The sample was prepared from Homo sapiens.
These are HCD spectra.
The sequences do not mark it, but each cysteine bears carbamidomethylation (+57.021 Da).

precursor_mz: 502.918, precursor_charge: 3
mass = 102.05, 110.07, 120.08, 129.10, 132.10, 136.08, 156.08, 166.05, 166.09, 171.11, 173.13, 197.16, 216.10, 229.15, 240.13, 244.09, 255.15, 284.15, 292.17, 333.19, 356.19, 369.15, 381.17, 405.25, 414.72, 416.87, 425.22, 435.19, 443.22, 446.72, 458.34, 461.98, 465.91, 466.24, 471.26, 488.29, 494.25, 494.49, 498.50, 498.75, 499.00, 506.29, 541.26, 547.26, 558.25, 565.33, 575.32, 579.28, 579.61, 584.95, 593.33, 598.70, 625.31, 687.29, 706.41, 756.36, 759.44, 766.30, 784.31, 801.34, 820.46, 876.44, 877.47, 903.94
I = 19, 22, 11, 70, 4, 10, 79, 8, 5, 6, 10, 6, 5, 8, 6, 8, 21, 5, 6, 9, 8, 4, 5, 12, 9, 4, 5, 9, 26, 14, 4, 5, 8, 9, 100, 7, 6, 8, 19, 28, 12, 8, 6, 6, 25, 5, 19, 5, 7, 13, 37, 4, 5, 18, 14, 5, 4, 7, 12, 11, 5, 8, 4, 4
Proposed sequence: KYITSLNEDSTVH (99%)
Mods: none
Chemical formula: C65H103N17O24
Share of listed intensity explained: 46%
Backbone bonds with an ion: 11 of 12
Taxon: Homo sapiens
Residues the ladder does not order: K1-Y2
Fragment assignments: 102.05 (Imm-E); 110.07 (Imm-H); 136.08 (Imm-Y); 156.08 (y1); 216.10 (int NE-CO); 244.09 (int NE); 255.15 (y2); 292.17 (b2); 356.19 (y3); 405.25 (b3); 425.22 (y4-H2O); 443.22 (y4); 466.24 (b8-H2O²⁺); 488.29 (b4-H2O); 506.29 (b4); 558.25 (y5); 565.33 (a5); 575.32 (b5-H2O); 593.33 (b5); 687.29 (y6); 706.41 (b6); 784.31 (y7-NH3); 801.34 (y7); 820.46 (b7)